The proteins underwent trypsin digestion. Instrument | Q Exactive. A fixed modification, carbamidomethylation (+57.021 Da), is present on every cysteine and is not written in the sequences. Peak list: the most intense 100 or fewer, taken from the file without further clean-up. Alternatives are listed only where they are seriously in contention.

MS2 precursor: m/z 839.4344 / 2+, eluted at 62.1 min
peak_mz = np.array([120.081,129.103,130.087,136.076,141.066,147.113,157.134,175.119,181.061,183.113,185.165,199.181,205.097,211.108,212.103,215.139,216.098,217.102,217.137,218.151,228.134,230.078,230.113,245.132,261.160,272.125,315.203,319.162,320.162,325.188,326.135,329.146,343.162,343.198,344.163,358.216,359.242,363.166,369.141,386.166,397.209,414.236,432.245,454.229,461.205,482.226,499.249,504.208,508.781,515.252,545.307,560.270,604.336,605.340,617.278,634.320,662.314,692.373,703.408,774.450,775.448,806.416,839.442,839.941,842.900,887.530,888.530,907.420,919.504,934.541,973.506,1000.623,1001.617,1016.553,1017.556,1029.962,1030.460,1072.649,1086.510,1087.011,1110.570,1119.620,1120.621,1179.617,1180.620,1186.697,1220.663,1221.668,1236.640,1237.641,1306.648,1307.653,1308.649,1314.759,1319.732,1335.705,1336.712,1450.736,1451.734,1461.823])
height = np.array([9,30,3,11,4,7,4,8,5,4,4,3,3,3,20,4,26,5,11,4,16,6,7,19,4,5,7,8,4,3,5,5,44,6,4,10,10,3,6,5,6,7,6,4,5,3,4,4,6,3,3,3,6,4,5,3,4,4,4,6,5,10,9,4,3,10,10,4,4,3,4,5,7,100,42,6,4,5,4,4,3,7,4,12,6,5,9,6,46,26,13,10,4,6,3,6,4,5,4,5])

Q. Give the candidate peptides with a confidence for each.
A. LNDVGYPINFADLAR
Estimated confidence: confident, 99%

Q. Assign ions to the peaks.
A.
  175.12 y1
  359.24 y3
  545.31 y5
  692.37 y6
  806.42 y7
  919.50 y8
  1016.55 y9
  508.78 y9++
  1179.62 y10
  1236.64 y11
  1335.71 y12
  1450.74 y13
  228.13 b2
  343.16 b3
  499.25 b5
  662.31 b6
  211.11 b2-NH3
  326.14 b3-NH3
  482.23 b5-NH3
  634.32 a6
  839.44 prec++
  230.08 int ND
  272.13 int DVG
  320.16 int VGY
  325.19 int PIN
  329.15 int NDV
  386.17 int NDVG
  120.08 imm F
  136.08 imm Y
  344.16 b3 iso1
  839.94 prec++ iso1
  1017.56 y9 iso1
  1180.62 y10 iso1
  1237.64 y11 iso1
  1336.71 y12 iso1
  1451.73 y13 iso1

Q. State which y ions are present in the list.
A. y1, y3, y5, y6, y7, y8, y9, y10, y11, y12 and y13.

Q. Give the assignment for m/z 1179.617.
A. Peak at m/z 1179.617, assigned y10: the last 10 residues (YPINFADLAR), charge 1+.

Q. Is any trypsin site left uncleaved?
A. Missed cleavages: none.

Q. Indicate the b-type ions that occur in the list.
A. b2, b3, b5 and b6.